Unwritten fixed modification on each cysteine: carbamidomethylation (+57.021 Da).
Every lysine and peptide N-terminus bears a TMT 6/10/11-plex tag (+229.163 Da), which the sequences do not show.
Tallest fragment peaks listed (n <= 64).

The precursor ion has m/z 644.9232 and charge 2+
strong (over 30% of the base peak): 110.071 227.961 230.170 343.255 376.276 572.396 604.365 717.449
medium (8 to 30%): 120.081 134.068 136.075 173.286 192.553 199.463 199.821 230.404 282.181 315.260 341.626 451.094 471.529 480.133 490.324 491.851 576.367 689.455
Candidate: LFNIPVK - probable, 95%
Mods: only the fixed ones
Chemical formula: C57[13C]8H107N11[15N]2O13
Theoretical neutral mass: 1287.8320 Da
Matched intensity: 64%
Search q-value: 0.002
From protein: Nicotinate phosphoribosyltransferase (Naprt, Q9VQX4)
Residues: 214-220
Taxon: Drosophila melanogaster
Precursor neutral mass: 1287.832 Da
Fragment annotation:
* 120.081 = imm F
* 230.170 = cleaved tag
* 315.260 = a1
* 343.255 = b1
* 376.276 = y1
* 490.324 = b2
* 572.396 = y3
* 576.367 = a3
* 604.365 = b3
* 689.455 = a4
* 717.449 = b4

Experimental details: Species of origin: Drosophila melanogaster. Conditions of this sample: material: embryos; time: 18-24 h after egg laying; extract: anti-HA immunoprecipitation; mixed conditions: BRWD3-HA IP and Oregon-R control IP, 3 replicates each. Proteins were subjected to digestion with trypsin. Acquired on Orbitrap Fusion with HCD.